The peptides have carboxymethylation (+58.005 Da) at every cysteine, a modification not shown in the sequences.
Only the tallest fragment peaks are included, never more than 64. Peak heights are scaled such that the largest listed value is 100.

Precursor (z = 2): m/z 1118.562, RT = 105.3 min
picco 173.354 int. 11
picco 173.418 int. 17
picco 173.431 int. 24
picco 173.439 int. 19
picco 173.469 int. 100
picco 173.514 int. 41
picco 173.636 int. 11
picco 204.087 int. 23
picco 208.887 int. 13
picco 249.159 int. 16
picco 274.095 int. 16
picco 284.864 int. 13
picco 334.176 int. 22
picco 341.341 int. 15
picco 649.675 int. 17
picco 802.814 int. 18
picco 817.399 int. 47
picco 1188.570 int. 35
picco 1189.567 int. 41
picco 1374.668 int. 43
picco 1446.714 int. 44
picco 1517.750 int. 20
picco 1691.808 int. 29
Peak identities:
m/z 249.159: a2
m/z 334.176: b3
m/z 817.399: y7
m/z 1188.570: y10
m/z 1189.567: y10 iso1
m/z 1374.668: y12
Candidate sequences:
1. LYGVISSAASVEELPAECLAR | about even

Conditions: This one is from Sus scrofa. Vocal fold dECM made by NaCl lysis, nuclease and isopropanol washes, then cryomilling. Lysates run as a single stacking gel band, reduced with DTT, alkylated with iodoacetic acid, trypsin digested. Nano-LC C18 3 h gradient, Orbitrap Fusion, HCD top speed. The sample: material: vocal fold; treatment: native (not decellularized). The digestion used trypsin. The mass spectrometer was Orbitrap Fusion.